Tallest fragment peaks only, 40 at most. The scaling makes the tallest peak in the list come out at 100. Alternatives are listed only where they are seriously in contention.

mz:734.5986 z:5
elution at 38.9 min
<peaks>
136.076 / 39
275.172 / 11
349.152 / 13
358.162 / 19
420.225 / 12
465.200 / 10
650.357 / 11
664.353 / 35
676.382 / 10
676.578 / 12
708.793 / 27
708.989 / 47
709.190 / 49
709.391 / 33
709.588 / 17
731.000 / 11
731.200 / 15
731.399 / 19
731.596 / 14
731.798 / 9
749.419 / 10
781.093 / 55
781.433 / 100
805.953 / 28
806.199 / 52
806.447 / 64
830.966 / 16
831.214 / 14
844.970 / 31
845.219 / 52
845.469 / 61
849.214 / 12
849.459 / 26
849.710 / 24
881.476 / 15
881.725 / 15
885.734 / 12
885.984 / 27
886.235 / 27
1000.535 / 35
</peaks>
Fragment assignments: 275.172 [y_2 +QK], 781.093 [y_21(3+)], 349.152 [b_4], 664.353 [b_12(2+)], 731.000 [p-NH3(5+)], 136.076 [immonium Y], 731.200 [p-NH3(5+) M+1], 731.399 [p-NH3(5+) M+2], 731.596 [p-NH3(5+) M+3], 781.433 [y_21(3+) M+1]
Call: GAYGVVEKMRHVPSGQIMAVKRIRATVNSQEQK as its M+1 isotope [60%]
Neutral mass: 3667.957 Da (M+1 peak)

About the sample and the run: Source species: Homo sapiens. The protease here was trypsin. Tandem mass spectra were obtained by HCD.